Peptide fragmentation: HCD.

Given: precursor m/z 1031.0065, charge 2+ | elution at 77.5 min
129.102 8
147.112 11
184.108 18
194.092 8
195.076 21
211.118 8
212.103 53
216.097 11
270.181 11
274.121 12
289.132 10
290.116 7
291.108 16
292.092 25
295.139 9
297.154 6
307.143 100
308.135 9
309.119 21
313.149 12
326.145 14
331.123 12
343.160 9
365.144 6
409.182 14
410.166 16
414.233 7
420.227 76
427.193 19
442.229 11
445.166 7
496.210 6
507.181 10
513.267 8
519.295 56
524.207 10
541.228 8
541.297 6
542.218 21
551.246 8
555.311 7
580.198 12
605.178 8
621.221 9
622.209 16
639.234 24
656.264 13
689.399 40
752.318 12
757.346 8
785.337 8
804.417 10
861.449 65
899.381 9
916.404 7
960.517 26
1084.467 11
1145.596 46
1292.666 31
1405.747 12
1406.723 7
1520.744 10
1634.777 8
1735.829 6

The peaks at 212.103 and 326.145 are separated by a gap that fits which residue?
The difference is 114.042, which corresponds to asparagine (N), residue mass 114.043.

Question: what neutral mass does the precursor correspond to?
Using (m/z − 1.00728) × 2, the mass is 2059.998 Da.

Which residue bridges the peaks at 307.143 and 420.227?
That is a gap of 113.084, so it matches leucine or isoleucine (L/I) (residue mass 113.084).

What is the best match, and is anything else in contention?
NPNTNDLFNAVGDGIVLC(+57.02)K (confident)

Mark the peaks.
129.102  y1-H2O
147.112  y1
184.108  a2
194.092  b2-H2O
195.076  b2-NH3
212.103  b2
216.097  internal NT
270.181  internal GIV
274.121  internal LC(+57.02)
289.132  y2-H2O
290.116  y2-NH3
295.139  internal PNT-H2O
307.143  y2
308.135  b3-H2O
309.119  b3-NH3
313.149  internal PNT
326.145  b3
331.123  internal TND
343.160  internal NDL
409.182  b4-H2O
410.166  b4-NH3
420.227  y3
427.193  b4
445.166  internal NTND
519.295  y4
524.207  b5-NH3
542.218  internal PNTND
639.234  b6-NH3
656.264  b6
689.399  y6
752.318  b7-NH3
861.449  y8
899.381  b8-NH3
960.517  y9
1084.467  b10-NH3
1145.596  y11
1292.666  y12
1405.747  y13

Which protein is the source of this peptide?
Plastin-2 (LCP1, P13796), residues 147 to 165.

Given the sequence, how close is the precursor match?
Against the calculated m/z of 1031.0071, the error is -0.6 ppm.

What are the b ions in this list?
b2, b3, b4 and b6.